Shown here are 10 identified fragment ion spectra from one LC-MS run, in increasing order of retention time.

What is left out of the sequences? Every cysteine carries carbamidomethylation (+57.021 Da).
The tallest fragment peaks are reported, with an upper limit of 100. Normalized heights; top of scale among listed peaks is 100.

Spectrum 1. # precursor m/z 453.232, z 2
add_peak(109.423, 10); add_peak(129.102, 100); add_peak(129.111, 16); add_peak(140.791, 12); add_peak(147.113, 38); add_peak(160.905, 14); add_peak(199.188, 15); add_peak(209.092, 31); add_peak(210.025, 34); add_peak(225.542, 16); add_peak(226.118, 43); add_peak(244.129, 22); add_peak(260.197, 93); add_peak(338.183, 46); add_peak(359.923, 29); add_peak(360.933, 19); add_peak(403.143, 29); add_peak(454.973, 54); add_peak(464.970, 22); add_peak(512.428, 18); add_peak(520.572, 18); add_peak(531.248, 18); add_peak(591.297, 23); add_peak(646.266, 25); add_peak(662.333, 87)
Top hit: DKATDDIK
Assignment confidence: very strong
Theoretical neutral mass: 904.4502 Da | Intensity explained: 55% | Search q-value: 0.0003
Marked peaks: 129.102 = y1-H2O | 147.113 = y1 | 226.118 = b2-H2O | 244.129 = b2 | 260.197 = y2 | 403.143 = internal ATDD | 591.297 = y5 | 646.266 = b6 | 662.333 = y6

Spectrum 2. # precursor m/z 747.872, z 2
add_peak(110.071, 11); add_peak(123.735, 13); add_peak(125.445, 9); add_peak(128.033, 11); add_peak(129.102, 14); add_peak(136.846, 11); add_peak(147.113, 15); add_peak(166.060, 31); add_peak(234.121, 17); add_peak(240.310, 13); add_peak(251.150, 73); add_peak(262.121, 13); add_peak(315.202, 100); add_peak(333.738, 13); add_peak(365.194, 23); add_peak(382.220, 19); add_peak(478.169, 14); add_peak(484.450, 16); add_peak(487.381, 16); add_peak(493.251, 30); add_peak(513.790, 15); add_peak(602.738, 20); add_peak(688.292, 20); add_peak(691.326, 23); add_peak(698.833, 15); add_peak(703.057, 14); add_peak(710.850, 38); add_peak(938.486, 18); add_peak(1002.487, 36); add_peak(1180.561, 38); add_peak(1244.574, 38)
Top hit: IHNQPNM[Oxidation]SEIPAK
Assignment confidence: very strong
Theoretical neutral mass: 1493.7297 Da | Intensity explained: 60% | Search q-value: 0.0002
Marked peaks: 110.071 = H immonium | 129.102 = y1-H2O | 147.113 = y1 | 251.150 = b2 | 315.202 = y3 | 365.194 = b3 | 493.251 = b4 | 688.292 = internal PNM[Oxidation]SEI | 691.326 = y12++ | 938.486 = y9-CH4SO | 1002.487 = y9 | 1180.561 = b10 | 1244.574 = y11

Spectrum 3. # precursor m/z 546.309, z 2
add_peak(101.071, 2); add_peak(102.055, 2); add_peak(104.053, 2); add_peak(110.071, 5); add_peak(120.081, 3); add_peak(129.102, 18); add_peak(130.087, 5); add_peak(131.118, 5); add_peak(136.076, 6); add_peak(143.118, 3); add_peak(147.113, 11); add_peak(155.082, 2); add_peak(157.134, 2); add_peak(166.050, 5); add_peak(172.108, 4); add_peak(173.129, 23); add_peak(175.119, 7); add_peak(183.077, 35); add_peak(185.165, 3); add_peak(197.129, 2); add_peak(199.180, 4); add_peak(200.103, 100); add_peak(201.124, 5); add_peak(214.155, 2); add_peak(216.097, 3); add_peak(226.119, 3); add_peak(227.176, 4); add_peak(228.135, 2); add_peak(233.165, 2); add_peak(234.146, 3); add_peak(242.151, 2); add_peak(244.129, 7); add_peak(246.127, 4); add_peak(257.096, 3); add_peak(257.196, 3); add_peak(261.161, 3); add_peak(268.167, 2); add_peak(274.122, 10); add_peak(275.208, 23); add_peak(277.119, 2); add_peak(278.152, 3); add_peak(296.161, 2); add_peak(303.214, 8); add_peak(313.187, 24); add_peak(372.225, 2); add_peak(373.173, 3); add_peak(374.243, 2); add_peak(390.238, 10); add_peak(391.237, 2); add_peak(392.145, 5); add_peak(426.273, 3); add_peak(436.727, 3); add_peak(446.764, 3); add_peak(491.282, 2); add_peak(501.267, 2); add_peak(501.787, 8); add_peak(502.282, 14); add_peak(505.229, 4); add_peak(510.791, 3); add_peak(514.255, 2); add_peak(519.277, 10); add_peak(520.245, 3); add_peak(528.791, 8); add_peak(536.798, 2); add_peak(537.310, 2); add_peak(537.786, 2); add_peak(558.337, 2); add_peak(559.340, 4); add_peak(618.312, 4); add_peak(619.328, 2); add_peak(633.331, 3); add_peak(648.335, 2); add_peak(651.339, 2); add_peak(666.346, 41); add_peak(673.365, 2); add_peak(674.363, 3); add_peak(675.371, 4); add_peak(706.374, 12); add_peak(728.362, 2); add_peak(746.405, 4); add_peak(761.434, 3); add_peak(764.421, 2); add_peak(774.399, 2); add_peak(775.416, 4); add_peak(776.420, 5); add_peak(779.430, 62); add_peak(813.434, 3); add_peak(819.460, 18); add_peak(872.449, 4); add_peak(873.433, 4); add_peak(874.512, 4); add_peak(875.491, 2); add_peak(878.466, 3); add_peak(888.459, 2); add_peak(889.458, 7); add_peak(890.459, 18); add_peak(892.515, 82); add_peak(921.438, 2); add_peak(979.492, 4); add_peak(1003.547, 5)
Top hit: AQILFEDKK
Assignment confidence: very strong
Theoretical neutral mass: 1090.6023 Da | Intensity explained: 67% | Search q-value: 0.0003
Marked peaks: 101.071 = Q immonium | 102.055 = E immonium | 120.081 = F immonium | 129.102 = y1-H2O | 130.087 = y1-NH3 | 147.113 = y1 | 172.108 = a2 | 183.077 = b2-NH3 | 199.180 = internal IL-CO | 200.103 = b2 | 214.155 = internal QI-CO | 227.176 = internal IL | 233.165 = internal LF-CO | 242.151 = internal QI | 244.129 = internal DK | 257.196 = y2-H2O | 261.161 = internal LF | 275.208 = y2 | 277.119 = internal FE | 296.161 = b3-NH3 | 313.187 = b3 | 372.225 = y3-H2O | 373.173 = internal EDK | 374.243 = internal ILF | 390.238 = y3 | 392.145 = internal FED | 426.273 = b4 | 446.764 = y7++ | 501.267 = y4-H2O | 501.787 = y8-H2O++ | 502.282 = y8-NH3++ | 505.229 = internal LFED | 510.791 = y8++ | 519.277 = y4 | 648.335 = y5-H2O | 666.346 = y5 | 779.430 = y6 | 874.512 = y7-H2O | 875.491 = y7-NH3 | 892.515 = y7 | 1003.547 = y8-NH3

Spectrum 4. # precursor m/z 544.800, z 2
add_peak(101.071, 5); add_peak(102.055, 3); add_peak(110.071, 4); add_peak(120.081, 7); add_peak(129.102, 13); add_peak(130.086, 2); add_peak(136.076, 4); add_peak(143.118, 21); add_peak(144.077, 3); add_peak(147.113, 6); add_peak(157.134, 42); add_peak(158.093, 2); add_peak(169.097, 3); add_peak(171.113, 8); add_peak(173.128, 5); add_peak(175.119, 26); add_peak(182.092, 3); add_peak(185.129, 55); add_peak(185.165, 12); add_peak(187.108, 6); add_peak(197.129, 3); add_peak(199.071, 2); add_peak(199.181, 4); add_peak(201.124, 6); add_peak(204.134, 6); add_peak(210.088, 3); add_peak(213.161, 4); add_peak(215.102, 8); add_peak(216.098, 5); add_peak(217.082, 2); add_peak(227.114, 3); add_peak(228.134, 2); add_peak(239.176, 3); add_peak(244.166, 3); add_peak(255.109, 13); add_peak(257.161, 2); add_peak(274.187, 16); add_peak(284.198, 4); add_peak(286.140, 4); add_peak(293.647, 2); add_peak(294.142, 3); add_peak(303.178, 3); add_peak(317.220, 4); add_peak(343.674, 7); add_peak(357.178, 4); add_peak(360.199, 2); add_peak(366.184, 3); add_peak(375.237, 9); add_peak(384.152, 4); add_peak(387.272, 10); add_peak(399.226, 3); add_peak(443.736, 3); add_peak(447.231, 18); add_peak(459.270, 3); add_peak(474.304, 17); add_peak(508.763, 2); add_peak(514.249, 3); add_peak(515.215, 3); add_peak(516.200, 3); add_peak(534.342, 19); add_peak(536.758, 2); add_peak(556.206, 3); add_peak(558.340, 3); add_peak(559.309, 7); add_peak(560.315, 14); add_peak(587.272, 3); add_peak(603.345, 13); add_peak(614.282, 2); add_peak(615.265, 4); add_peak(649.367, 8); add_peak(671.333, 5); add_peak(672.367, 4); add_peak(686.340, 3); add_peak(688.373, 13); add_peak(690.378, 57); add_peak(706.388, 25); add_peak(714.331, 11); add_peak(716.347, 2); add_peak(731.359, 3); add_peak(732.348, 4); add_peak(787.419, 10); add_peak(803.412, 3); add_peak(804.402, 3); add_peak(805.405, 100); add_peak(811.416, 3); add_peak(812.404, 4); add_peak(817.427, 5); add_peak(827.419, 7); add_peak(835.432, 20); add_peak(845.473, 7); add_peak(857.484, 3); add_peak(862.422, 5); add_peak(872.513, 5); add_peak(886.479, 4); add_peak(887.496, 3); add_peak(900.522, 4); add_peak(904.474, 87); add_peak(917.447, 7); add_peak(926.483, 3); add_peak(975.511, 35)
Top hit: LAVDSEVTVR
Assignment confidence: very strong
Theoretical neutral mass: 1087.5873 Da | Intensity explained: 57% | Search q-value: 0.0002
Marked peaks: 102.055 = E immonium | 143.118 = internal AV-CO | 157.134 = a2 | 158.093 = y1-NH3 | 171.113 = internal AV | 173.128 = internal VT-CO | 175.119 = y1 | 185.129 = b2 | 187.108 = internal VD-CO | 199.071 = internal SE-H2O | 201.124 = internal VT | 215.102 = internal VD | 217.082 = internal SE | 257.161 = y2-NH3 | 274.187 = y2 | 284.198 = b3 | 286.140 = internal AVD | 375.237 = y3 | 399.226 = b4 | 443.736 = y8-H2O++ | 474.304 = y4 | 603.345 = y5 | 672.367 = y6-H2O | 690.378 = y6 | 805.405 = y7 | 904.474 = y8 | 975.511 = y9

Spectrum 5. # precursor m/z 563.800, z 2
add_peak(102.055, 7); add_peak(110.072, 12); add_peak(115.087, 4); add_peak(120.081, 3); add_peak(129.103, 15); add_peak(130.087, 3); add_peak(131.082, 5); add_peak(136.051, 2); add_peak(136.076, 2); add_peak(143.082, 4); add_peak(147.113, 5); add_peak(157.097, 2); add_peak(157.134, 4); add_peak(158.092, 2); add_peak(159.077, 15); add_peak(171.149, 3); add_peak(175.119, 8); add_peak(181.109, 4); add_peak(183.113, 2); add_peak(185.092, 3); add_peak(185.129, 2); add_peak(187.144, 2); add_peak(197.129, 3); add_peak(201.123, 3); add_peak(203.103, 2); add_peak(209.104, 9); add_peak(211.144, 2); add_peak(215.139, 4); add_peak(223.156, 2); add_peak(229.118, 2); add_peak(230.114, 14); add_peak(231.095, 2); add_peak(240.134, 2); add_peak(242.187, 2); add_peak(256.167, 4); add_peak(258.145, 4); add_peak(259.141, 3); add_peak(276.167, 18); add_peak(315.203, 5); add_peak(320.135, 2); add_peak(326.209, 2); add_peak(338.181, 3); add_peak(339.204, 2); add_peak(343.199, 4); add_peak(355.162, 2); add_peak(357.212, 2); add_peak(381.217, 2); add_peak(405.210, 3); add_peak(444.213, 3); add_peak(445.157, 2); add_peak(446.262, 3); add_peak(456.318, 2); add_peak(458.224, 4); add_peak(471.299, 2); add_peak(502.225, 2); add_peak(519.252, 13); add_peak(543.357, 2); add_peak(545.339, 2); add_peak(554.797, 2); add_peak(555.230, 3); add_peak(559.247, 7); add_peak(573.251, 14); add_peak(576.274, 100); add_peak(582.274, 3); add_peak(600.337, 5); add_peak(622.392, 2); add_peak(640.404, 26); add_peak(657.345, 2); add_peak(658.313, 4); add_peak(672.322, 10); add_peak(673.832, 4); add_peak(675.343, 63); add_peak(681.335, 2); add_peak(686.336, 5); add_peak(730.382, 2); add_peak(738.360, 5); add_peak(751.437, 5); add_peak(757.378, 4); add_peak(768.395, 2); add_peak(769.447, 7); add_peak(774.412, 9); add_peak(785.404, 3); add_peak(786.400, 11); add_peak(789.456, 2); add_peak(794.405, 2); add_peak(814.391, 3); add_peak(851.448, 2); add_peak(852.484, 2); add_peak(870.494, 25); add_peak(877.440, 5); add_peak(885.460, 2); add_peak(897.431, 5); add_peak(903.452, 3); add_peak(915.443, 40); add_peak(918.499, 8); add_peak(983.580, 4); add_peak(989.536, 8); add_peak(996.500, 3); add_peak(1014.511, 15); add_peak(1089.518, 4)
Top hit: HAEMLVGLEK
Assignment confidence: very strong
Theoretical neutral mass: 1125.5852 Da | Intensity explained: 18% | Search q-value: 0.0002
Marked peaks: 102.055 = E immonium | 110.072 = H immonium | 129.103 = y1-H2O | 130.087 = y1-NH3 | 147.113 = y1 | 181.109 = a2 | 209.104 = b2 | 258.145 = y2-H2O | 320.135 = b3-H2O | 446.262 = y4 | 554.797 = precursor-H2O++ | 582.274 = b5 | 640.404 = y6-H2O | 681.335 = b6 | 738.360 = b7 | 789.456 = y7 | 851.448 = b8 | 918.499 = y8 | 989.536 = y9
Probably co-isolated: TGAIKEGEEVVGNETR [z=3] - 159.077 = b2 | 175.119 = y1 | 230.114 = b3 | 276.167 = y2 | 343.199 = b4 | 405.210 = y3 | 519.252 = y4 | 576.274 = y5 | 600.337 = b6 | 675.343 = y6 | 774.412 = y7 | 786.400 = b8 | 903.452 = y8 | 915.443 = b9 | 1014.511 = b10 | 1089.518 = y10

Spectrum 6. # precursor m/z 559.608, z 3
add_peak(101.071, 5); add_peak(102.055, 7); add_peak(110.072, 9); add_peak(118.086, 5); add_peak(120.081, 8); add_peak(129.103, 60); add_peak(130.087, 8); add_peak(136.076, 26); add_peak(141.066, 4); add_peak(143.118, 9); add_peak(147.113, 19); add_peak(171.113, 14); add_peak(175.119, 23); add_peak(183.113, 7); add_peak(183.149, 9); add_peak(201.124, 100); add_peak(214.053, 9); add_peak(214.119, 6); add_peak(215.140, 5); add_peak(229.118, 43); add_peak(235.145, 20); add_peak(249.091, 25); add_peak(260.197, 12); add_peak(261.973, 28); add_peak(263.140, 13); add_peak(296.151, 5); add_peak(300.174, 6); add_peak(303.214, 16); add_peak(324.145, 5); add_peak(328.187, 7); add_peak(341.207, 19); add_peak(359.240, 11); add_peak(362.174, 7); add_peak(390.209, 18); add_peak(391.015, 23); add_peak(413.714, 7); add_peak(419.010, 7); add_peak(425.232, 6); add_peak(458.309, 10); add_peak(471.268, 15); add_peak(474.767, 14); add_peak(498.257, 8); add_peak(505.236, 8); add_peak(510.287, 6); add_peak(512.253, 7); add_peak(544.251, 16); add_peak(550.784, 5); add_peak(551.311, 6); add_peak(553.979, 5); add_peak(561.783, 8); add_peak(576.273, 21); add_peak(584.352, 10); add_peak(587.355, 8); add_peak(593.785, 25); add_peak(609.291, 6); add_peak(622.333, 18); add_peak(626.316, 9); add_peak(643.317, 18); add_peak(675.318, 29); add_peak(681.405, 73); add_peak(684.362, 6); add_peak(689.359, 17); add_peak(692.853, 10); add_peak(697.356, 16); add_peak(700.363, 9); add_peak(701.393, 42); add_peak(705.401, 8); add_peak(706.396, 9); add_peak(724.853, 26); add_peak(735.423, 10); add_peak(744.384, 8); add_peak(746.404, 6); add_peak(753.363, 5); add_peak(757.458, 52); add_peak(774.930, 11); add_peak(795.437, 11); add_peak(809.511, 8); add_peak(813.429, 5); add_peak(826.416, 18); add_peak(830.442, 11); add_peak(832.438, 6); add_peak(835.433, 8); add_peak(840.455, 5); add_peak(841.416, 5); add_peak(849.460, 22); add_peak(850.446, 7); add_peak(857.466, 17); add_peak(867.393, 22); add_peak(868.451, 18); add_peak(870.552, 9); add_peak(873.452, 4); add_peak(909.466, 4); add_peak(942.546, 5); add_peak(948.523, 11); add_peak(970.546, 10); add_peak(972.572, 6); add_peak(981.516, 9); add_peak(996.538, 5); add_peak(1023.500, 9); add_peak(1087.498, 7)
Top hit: DIVYVNM[Oxidation]HLADSQR
Assignment confidence: very strong
Theoretical neutral mass: 1675.7988 Da | Intensity explained: 32% | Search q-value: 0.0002
Marked peaks: 101.071 = Q immonium | 110.072 = H immonium | 136.076 = Y immonium | 175.119 = y1 | 201.124 = a2 | 229.118 = b2 | 328.187 = b3 | 390.209 = y3 | 413.714 = y7++ | 505.236 = y4 | 512.253 = y9-CH4SO++ | 544.251 = y9++ | 561.783 = y10-CH4SO++ | 576.273 = y5 | 593.785 = y10++ | 643.317 = y11-CH4SO++ | 675.318 = y11++ | 689.359 = y6 | 692.853 = y12-CH4SO++ | 724.853 = y12++ | 826.416 = y7 | 1023.500 = y9-CH4SO | 1087.498 = y9
Probably co-isolated: VAVNLFGDKR [z=2] - 171.113 = b2 | 303.214 = y2 | 622.333 = y5 | 701.393 = b7 | 849.460 = y7 | 948.523 = y8

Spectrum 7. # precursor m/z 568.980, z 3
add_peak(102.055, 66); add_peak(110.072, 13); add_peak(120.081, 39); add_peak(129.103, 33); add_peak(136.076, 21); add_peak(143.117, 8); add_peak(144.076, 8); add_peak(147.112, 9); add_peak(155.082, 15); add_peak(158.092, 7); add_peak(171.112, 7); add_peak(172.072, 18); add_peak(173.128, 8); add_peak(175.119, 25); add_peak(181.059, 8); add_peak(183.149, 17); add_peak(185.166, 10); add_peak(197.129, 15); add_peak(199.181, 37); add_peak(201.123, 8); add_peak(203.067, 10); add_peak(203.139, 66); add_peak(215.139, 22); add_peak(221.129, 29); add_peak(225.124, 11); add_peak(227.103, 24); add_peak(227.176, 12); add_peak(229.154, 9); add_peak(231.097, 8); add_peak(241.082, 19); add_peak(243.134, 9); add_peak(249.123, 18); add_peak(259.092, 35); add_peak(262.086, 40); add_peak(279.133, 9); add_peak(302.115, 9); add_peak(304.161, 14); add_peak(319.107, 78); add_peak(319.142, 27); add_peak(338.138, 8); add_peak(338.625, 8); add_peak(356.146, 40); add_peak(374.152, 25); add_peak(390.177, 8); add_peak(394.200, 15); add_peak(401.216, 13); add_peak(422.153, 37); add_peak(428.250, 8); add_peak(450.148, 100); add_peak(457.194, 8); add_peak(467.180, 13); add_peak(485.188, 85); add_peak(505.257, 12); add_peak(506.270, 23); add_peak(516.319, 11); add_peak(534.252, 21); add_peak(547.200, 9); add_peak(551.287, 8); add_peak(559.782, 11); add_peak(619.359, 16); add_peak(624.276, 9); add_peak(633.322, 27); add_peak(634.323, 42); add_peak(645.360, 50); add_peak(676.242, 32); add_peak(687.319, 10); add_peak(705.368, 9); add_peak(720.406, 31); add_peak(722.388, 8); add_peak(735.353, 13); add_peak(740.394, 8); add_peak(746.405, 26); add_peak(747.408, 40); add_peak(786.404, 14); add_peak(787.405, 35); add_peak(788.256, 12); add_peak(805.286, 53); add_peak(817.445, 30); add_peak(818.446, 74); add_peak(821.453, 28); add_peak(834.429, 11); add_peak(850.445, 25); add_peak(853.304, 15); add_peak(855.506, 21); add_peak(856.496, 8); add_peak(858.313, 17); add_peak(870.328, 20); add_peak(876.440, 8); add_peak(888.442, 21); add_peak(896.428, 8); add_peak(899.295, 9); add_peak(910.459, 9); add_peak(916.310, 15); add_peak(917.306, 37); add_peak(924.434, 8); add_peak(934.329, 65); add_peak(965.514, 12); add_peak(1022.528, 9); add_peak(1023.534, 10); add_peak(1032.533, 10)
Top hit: LLAEHTGQPIEVIER
Assignment confidence: strong
Theoretical neutral mass: 1703.9206 Da | Intensity explained: 14% | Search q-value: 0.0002
Marked peaks: 102.055 = E immonium | 110.072 = H immonium | 158.092 = y1-NH3 | 175.119 = y1 | 199.181 = a2 | 227.176 = b2 | 304.161 = y2 | 428.250 = y7++ | 516.319 = y4 | 645.360 = y5 | 722.388 = b7 | 850.445 = b8 | 855.506 = y7 | 1023.534 = y9-NH3
Probably co-isolated: NGFALVTEER [z=2] - 172.072 = b2 | 319.142 = b3 | 390.177 = b4 | 534.252 = y4 | 633.322 = y5 | 746.405 = y6 | 817.445 = y7

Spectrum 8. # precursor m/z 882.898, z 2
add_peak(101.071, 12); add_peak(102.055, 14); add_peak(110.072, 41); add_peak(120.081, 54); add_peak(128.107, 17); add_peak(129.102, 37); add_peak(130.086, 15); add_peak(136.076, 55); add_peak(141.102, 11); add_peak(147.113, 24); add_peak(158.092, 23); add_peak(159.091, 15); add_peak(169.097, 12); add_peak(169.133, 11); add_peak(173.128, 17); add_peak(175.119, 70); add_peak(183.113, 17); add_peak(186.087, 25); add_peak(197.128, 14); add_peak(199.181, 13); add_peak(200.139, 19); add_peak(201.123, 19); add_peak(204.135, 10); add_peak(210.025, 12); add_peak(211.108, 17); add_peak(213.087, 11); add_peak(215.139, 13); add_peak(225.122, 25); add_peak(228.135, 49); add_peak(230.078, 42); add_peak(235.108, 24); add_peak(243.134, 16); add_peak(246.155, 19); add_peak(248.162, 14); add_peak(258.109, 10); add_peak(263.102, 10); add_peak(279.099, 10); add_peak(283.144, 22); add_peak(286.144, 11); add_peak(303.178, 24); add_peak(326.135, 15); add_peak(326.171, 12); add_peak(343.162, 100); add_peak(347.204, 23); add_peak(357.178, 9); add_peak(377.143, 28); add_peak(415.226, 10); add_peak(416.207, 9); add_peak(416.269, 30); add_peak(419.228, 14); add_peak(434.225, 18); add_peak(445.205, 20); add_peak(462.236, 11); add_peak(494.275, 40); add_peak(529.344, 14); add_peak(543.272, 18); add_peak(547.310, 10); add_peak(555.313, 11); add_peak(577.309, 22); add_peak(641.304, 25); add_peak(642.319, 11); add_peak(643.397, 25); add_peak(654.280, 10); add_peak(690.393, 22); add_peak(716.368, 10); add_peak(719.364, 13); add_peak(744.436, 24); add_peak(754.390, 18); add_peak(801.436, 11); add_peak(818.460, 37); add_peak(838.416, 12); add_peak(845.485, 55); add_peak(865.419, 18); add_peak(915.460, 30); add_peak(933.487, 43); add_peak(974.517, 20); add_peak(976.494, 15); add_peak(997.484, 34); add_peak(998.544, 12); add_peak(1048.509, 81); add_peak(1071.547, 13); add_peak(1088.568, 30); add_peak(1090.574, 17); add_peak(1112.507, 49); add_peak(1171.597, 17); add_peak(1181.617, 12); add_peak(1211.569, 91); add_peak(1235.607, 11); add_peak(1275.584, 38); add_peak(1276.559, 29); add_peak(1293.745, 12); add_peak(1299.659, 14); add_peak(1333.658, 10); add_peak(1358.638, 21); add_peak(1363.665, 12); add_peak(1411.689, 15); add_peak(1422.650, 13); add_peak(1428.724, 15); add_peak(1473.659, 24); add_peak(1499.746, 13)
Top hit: INDFYDDQLM[Oxidation]FTAR
Assignment confidence: very strong
Theoretical neutral mass: 1763.7825 Da | Intensity explained: 44% | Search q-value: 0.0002
Marked peaks: 101.071 = Q immonium | 120.081 = F immonium | 136.076 = Y immonium | 158.092 = y1-NH3 | 175.119 = y1 | 200.139 = a2 | 211.108 = b2-NH3 | 228.135 = b2 | 246.155 = y2 | 326.135 = b3-NH3 | 343.162 = b3 | 347.204 = y3 | 357.178 = internal DQL | 494.275 = y4 | 577.309 = y5-CH4SO | 641.304 = y5 | 690.393 = y6-CH4SO | 754.390 = y6 | 865.419 = y7-NH3 | 933.487 = y8-CH4SO | 997.484 = y8 | 1048.509 = y9-CH4SO | 1112.507 = y9 | 1211.569 = y10-CH4SO | 1275.584 = y10 | 1358.638 = y11-CH4SO | 1422.650 = y11 | 1473.659 = y12-CH4SO
Probably co-isolated: NANDGISIAQTAEGAM[Oxidation]NETTNILQR [z=3] - 186.087 = b2 | 303.178 = y2 | 529.344 = y4 | 744.436 = y6 | 845.485 = y7 | 1088.568 = y9 | 1235.607 = y10 | 1363.665 = y12

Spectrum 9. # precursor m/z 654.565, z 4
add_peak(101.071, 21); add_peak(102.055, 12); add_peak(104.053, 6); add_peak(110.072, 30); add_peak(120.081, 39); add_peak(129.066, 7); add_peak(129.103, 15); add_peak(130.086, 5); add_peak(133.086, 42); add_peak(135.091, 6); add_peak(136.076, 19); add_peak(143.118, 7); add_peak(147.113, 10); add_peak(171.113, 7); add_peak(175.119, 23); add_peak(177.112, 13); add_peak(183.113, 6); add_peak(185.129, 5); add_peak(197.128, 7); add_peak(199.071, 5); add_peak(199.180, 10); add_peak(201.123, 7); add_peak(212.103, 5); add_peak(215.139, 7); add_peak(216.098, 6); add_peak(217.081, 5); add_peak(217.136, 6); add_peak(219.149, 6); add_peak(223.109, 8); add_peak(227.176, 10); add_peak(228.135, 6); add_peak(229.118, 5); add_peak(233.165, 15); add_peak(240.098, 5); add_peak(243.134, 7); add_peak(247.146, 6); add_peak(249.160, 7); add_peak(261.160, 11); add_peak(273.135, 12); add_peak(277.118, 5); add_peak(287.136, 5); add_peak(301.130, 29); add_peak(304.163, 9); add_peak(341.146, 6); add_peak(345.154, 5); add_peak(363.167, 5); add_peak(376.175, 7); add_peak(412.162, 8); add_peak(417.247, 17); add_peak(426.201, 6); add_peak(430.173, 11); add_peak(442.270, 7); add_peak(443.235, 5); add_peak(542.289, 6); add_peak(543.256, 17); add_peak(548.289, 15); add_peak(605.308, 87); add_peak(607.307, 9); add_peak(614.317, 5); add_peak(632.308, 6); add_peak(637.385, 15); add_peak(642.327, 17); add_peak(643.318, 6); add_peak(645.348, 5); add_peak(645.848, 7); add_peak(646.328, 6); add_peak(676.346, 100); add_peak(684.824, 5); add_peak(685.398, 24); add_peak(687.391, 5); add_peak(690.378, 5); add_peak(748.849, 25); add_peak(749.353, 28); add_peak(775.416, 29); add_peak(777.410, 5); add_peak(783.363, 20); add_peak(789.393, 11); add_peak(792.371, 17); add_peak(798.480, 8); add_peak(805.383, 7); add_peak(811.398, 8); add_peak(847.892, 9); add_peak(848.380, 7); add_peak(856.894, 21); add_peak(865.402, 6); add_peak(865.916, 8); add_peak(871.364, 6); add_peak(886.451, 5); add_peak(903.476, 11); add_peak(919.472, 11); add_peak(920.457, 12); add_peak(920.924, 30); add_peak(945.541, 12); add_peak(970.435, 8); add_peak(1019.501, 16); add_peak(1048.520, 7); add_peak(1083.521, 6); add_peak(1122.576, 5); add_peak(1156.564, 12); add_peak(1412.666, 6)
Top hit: HYEIVFMVHPDQSEQVAGMIER
Assignment confidence: very strong
Theoretical neutral mass: 2614.2308 Da | Intensity explained: 64% | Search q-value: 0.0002
Marked peaks: 101.071 = Q immonium | 102.055 = E immonium | 104.053 = M immonium | 110.072 = H immonium | 120.081 = F immonium | 129.066 = internal AG | 136.076 = Y immonium | 143.118 = internal VA-CO | 171.113 = internal VA | 175.119 = y1 | 199.071 = internal SE-H2O | 215.139 = internal EI-CO | 216.098 = internal QS | 217.081 = internal SE | 219.149 = internal VF-CO | 228.135 = internal QV | 243.134 = internal EI | 247.146 = internal VF | 273.135 = a2 | 287.136 = y2-NH3 | 301.130 = b2 | 304.163 = y2 | 341.146 = internal PDQ | 412.162 = b3-H2O | 417.247 = y3 | 430.173 = b3 | 443.235 = y8-H2O++ | 543.256 = b4 | 548.289 = y4 | 605.308 = y5 | 642.327 = b5 | 676.346 = y6 | 684.824 = b11++ | 748.849 = b12++ | 749.353 = b12++ iso1 | 775.416 = y7 | 783.363 = b13-H2O++ | 789.393 = b6 | 792.371 = b13++ | 847.892 = b14-H2O++ | 848.380 = b14-NH3++ | 856.894 = b14++ | 886.451 = y8-NH3 | 903.476 = y8 | 920.924 = b15++ | 1019.501 = b8 | 1156.564 = b9

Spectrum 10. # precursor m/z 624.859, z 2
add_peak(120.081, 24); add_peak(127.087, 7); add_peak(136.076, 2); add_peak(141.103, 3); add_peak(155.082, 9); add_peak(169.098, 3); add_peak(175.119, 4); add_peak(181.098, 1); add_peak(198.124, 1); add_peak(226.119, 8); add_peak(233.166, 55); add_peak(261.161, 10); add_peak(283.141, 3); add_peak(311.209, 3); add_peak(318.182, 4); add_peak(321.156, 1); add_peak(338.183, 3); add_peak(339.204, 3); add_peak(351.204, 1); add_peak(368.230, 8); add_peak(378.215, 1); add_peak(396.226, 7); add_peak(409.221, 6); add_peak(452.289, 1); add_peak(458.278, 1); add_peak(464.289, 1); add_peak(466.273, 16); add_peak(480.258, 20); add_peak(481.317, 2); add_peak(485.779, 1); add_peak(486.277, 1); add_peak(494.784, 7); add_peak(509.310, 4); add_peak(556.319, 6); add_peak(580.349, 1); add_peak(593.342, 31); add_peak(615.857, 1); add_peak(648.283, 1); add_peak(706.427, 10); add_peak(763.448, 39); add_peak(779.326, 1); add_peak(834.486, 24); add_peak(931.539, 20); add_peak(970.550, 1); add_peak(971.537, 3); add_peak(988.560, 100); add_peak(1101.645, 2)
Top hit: FIGPAGLLAAYR
Assignment confidence: very strong
Theoretical neutral mass: 1247.7026 Da | Intensity explained: 91% | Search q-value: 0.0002
Marked peaks: 120.081 = F immonium | 127.087 = internal GP-CO | 136.076 = Y immonium | 141.103 = internal PA-CO | 155.082 = internal GP | 169.098 = internal PA | 175.119 = y1 | 226.119 = internal GPA | 233.166 = a2 | 261.161 = b2 | 283.141 = internal GPAG | 318.182 = b3 | 321.156 = y2-NH3 | 338.183 = y2 | 339.204 = internal IGPA | 409.221 = y3 | 452.289 = internal PAGLL | 458.278 = a5 | 466.273 = y9++ | 480.258 = y4 | 486.277 = b5 | 494.784 = y10++ | 593.342 = y5 | 615.857 = precursor-H2O++ | 706.427 = y6 | 763.448 = y7 | 834.486 = y8 | 931.539 = y9 | 971.537 = y10-NH3 | 988.560 = y10 | 1101.645 = y11

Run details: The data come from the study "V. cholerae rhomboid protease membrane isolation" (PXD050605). Taxonomy: Vibrio cholerae O1 biovar El Tor str. N16961. Membrane fractions of Vibrio cholerae wild type, a glpG deletion mutant and an rssP insertion mutant were compared by label-free proteomics. The aim was to find proteins that need the rhomboid proteases GlpG or RssP for membrane localization. Sample details: strain: N16961; material: membrane fraction; fraction: gel band 10. The protein sample was treated with trypsin for digestion. Instrument: Orbitrap Fusion Lumos.